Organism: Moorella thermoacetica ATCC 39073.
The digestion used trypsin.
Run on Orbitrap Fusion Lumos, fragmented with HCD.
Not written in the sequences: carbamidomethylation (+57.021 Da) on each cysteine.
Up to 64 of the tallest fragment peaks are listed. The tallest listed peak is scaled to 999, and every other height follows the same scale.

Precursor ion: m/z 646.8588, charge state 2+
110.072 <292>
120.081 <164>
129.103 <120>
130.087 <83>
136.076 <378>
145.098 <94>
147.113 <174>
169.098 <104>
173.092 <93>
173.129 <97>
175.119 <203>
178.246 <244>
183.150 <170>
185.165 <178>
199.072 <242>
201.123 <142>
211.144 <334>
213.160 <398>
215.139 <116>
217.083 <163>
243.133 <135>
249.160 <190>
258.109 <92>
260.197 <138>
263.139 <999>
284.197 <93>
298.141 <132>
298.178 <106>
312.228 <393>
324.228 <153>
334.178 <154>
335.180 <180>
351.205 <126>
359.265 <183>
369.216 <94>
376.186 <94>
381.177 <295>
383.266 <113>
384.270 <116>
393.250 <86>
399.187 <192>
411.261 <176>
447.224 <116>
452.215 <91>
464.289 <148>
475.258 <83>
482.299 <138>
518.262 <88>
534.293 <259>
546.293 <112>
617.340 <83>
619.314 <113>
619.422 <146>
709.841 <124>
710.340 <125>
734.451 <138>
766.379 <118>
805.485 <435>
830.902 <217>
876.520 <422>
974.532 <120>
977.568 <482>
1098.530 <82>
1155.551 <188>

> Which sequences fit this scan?
ESVTAADFIVIK - secure

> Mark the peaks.
120.081 → immonium F
129.103 → y1-H2O
130.087 → y1-NH3
147.113 → y1
199.072 → b2-H2O
217.083 → b2
258.109 → AAD internal
260.197 → y2
298.141 → b3-H2O
359.265 → y3
376.186 → DFI internal
399.187 → b4-H2O
447.224 → ADFI internal
475.258 → DFIV internal
619.422 → y5
734.451 → y6
805.485 → y7
876.520 → y8
977.568 → y9

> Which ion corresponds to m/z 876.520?
Ion: y8. m/z: 876.520. Corresponds to the last 8 residues (AADFIVIK), charge 1+.

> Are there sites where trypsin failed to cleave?
No missed sites.

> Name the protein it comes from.
Transcription attenuation protein MtrB (Moth_1870, Q2RHB9), residues 5 to 16.